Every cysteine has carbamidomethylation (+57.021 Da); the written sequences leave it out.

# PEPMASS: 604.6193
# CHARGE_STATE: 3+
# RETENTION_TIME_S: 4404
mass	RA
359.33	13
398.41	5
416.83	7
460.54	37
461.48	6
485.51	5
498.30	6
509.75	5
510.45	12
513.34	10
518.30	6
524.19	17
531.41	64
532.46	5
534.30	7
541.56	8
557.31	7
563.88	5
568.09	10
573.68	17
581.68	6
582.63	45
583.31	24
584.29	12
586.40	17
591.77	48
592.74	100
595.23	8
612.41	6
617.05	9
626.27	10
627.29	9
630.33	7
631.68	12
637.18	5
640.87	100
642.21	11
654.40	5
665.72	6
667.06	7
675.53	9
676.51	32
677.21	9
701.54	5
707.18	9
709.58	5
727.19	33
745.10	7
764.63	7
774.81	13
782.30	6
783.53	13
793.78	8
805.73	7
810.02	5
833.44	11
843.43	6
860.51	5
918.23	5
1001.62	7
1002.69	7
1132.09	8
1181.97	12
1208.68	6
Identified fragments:
* 359.33 = y3 +IAR
* 460.54 = y4 +T
* 531.41 = y5 +A
* 630.33 = y6 +V
* 707.18 = y12^2+
* 701.54 = b6
* 510.45 = b9^2+ +CGT
* 591.77 = b10^2+ +Y
* 676.51 = b12^2+ +VA
* 727.19 = b13^2+ +T
* 513.34 = y5-18
* 612.41 = y6-18
* 498.30 = b5-17
* 843.43 = b7-18
* 833.44 = a7
* 461.48 = y4 isotope
* 532.46 = y5 isotope
Candidate sequences:
1. LN[Deamidated]GNDWCGTYVATIAR	85%
2. LNGN[Deamidated]DWCGTYVATIAR	10%
The site of the modification is ambiguous.
Neutral mass: 1810.836 Da
Order not shown by the fragments: L1-N4, D5-W6, C7-T9, I14-R16

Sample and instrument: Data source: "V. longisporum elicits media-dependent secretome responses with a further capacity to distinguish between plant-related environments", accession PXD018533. The sample comes from Verticillium longisporum. Sample conditions: strain: Vl43; material: culture supernatant (exoproteome); medium: simulated xylem medium; time: 4 days in test medium after 4 days pre-culture. The sample was digested using trypsin. Data were collected with CID fragmentation on LTQ Orbitrap Velos. Fragment tolerance: 0.5 m/z.